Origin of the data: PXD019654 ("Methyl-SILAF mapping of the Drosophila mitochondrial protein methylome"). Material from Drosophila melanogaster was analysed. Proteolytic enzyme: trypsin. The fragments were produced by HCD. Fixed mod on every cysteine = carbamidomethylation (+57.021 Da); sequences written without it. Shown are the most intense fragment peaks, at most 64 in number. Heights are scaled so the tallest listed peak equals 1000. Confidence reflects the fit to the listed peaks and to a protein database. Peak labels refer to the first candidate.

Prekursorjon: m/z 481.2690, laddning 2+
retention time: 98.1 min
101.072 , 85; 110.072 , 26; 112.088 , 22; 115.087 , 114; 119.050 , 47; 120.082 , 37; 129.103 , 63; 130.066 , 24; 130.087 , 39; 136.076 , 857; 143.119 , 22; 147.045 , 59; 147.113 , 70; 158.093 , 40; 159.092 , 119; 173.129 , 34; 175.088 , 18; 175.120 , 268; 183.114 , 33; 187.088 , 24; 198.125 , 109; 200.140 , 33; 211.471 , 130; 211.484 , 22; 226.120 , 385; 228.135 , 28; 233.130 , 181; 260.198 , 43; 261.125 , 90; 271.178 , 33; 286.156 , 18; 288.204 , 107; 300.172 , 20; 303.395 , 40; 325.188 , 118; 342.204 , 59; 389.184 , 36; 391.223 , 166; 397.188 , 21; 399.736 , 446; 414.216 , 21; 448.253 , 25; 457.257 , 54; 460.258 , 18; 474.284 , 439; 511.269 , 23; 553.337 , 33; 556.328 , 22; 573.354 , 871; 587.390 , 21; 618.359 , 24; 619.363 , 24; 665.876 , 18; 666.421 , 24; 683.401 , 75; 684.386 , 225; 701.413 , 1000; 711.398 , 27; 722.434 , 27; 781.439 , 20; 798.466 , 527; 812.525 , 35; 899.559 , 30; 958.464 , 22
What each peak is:
mz,ion
175.120,y_1
288.204,y_2
474.284,y_3
573.354,y_4
701.413,y_5
798.466,y_6
399.736,y_6++
261.125,b_2
389.184,b_3
158.093,y_1-NH3
271.178,y_2-NH3
457.257,y_3-NH3
556.328,y_4-NH3
684.386,y_5-NH3
781.439,y_6-NH3
391.223,y_6-NH3++
233.130,a_2
198.125,PQ-CO internal
200.140,QV-CO internal
226.120,PQ internal
228.135,QV internal
286.156,VW internal
300.172,WL internal
325.188,PQV internal
414.216,QVW internal
511.269,PQVW internal
101.072,Imm-Q
112.088,Imm-R-NH3
136.076,Imm-Y
159.092,Imm-W
What it could be:
1. YPQVWLR | high
Modifications: none; Molecular formula: C47H68N12O10; Mass error: +5.5 ppm; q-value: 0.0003; Neutral mass: 960.523 Da